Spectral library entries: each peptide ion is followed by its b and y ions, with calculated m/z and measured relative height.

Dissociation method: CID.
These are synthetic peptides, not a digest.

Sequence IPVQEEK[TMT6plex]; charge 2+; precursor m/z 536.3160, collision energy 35
211.144/7 "b2", 310.213/5 "b3",
376.276/14 "y1", 381.713/7 "y4^2",
431.248/5 "y5^2", 438.271/6 "b4",
479.774/100 "y6^2", 505.318/33 "y2",
567.314/6 "b5", 634.361/31 "y3",
696.356/4 "b6", 762.419/23 "y4",
861.488/13 "y5", 958.541/1 "y6"

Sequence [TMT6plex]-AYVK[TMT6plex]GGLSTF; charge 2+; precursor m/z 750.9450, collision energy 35
267.134/1 "y2", 301.207/18 "b1",
464.271/24 "b2", 489.313/12 "b5^2",
517.824/54 "b6^2", 563.339/19 "b3",
574.366/78 "b7^2", 581.293/1 "y6",
600.845/1 "y9^2", 617.882/100 "b8^2",
668.405/64 "b9^2", 920.597/12 "b4",
938.551/33 "y7", 977.618/3 "b5",
1034.640/4 "b6", 1037.619/22 "y8",
1147.724/5 "b7", 1200.683/30 "y9",
1234.756/2 "b8"

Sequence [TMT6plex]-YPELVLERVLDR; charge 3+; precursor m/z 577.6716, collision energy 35
175.119/7 "y1", 329.703/6 "y5^2",
393.234/6 "b1", 394.225/2 "y6^2",
403.230/2 "y3", 490.286/4 "b2",
500.301/1 "y8^2", 502.298/4 "y4",
556.843/15 "y9^2", 615.358/4 "b8^2",
619.329/14 "b3", 664.892/2 "b9^2",
669.891/13 "y11^2", 721.434/2 "b10^2",
732.413/9 "b4", 778.948/100 "b11^2",
787.442/10 "y6", 831.481/7 "b5",
944.565/2 "b6", 1073.608/3 "b7"

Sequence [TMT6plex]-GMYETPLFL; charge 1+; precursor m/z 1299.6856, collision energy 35
418.232/8 "b2", 489.307/1 "y4",
581.295/16 "b3", 590.355/1 "y5",
710.338/63 "b4", 811.386/100 "b5",
908.439/3 "b6", 1021.523/49 "b7",
1168.591/84 "b8"

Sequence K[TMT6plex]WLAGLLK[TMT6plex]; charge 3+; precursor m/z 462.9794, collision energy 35
301.726/2 "y3^2", 329.218/3 "b3^2",
330.236/4 "y4^2", 364.736/9 "b4^2",
365.755/5 "y5^2", 376.276/50 "y1",
393.247/5 "b5^2", 449.789/53 "b6^2",
489.360/33 "y2", 506.331/100 "b7^2",
544.344/1 "b2", 602.444/2 "y3",
657.429/3 "b3", 659.465/5 "y4",
728.466/2 "b4", 785.487/1 "b5"

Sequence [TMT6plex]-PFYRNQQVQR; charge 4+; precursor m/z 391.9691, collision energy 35
175.119/4 "y1", 201.627/1 "y3^2",
265.656/3 "y4^2", 303.178/26 "y2",
329.685/1 "y5^2", 364.528/100 "y8^3",
386.707/2 "y6^2", 397.232/3 "b4^2",
402.246/21 "y3", 413.551/1 "y9^3",
454.253/8 "b5^2", 464.757/11 "y7^2",
474.291/1 "b2", 518.282/13 "b6^2",
530.305/5 "y4", 582.312/13 "b7^2",
631.846/1 "b8^2"

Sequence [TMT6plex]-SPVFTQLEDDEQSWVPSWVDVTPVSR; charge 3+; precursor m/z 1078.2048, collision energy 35
317.202/2 "b1", 414.255/1 "b2",
458.272/9 "y4", 513.323/7 "b3",
529.785/2 "y9^2", 559.320/20 "y5",
573.301/2 "y10^2", 621.828/13 "y11^2",
658.388/5 "y6", 660.392/8 "b4",
671.362/12 "y12^2", 761.440/6 "b5",
764.401/3 "y13^2", 773.415/21 "y7",
807.917/9 "y14^2", 871.947/8 "y15^2",
872.484/19 "y8", 889.498/13 "b6",
936.468/5 "y16^2", 993.981/21 "y17^2",
1002.582/14 "b7", 1051.495/9 "y18^2",
1058.563/11 "y9", 1116.016/4 "y19^2",
1131.625/8 "b8", 1145.595/5 "y10",
1172.558/5 "y20^2", 1236.588/3 "y21^2",
1242.648/100 "y11", 1246.652/6 "b9",
1287.111/5 "y22^2", 1341.716/20 "y12",
1360.646/1 "y23^2", 1361.679/5 "b10",
1410.180/2 "y24^2", 1458.706/2 "y25^2",
1490.721/4 "b11", 1527.795/2 "y13",
1614.828/1 "y14", 1618.780/7 "b12",
1705.812/3 "b13", 1891.891/4 "b14",
1990.960/13 "b15"

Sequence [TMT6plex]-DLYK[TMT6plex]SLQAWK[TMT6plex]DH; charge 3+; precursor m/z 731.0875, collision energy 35
345.197/13 "b1", 489.805/27 "b4^2",
533.321/13 "b5^2", 589.863/33 "b6^2",
628.362/13 "y3", 653.892/73 "b7^2",
689.411/53 "b8^2", 782.450/13 "b9^2",
785.959/7 "y9^2", 814.441/13 "y4",
867.491/13 "y10^2", 885.478/20 "y5",
924.033/27 "y11^2", 961.079/13 "b10^2",
1013.537/13 "y6", 1018.593/100 "b11^2",
1306.777/13 "b7"

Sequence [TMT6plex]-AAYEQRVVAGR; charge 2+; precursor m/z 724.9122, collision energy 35
232.140/30 "y2", 301.207/18 "b1",
303.178/7 "y3", 372.244/20 "b2",
393.241/11 "y7^2", 402.246/7 "y4",
474.759/19 "b6^2", 501.314/28 "y5",
524.293/7 "b7^2", 535.308/20 "b3",
539.294/3 "y9^2", 573.827/26 "b8^2",
574.812/11 "y10^2", 609.346/22 "b9^2",
637.856/42 "b10^2", 657.415/8 "y6",
664.350/100 "b4", 785.474/49 "y7",
792.409/7 "b5", 914.517/7 "y8",
948.510/9 "b6", 1047.578/4 "b7",
1077.580/4 "y9", 1146.647/9 "b8",
1148.617/5 "y10", 1217.684/30 "b9",
1274.705/38 "b10"

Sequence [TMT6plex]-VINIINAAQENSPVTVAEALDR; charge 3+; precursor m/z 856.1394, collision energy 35
290.146/11 "y2", 329.239/4 "b1",
387.211/4 "y7^2", 403.230/11 "y3",
442.323/6 "b2", 474.267/26 "y4",
487.269/7 "y9^2", 535.796/12 "y10^2",
556.366/11 "b3", 579.312/8 "y11^2",
603.310/18 "y5", 636.333/14 "y12^2",
669.450/28 "b4", 674.347/51 "y6",
700.854/28 "y13^2", 764.884/14 "y14^2",
773.415/31 "y7", 782.534/58 "b5",
800.402/22 "y15^2", 835.921/57 "y16^2",
874.463/42 "y8", 892.942/15 "y17^2",
896.577/21 "b6", 949.484/10 "y18^2",
967.614/11 "b7", 973.531/8 "y9",
1038.651/32 "b8", 1063.048/1 "y20^2",
1070.584/100 "y10", 1119.590/3 "y21^2",
1157.616/21 "y11", 1166.709/15 "b9",
1271.659/17 "y12", 1295.752/6 "b10",
1400.702/1 "y13", 1409.795/6 "b11",
1496.827/8 "b12", 1528.760/1 "y14"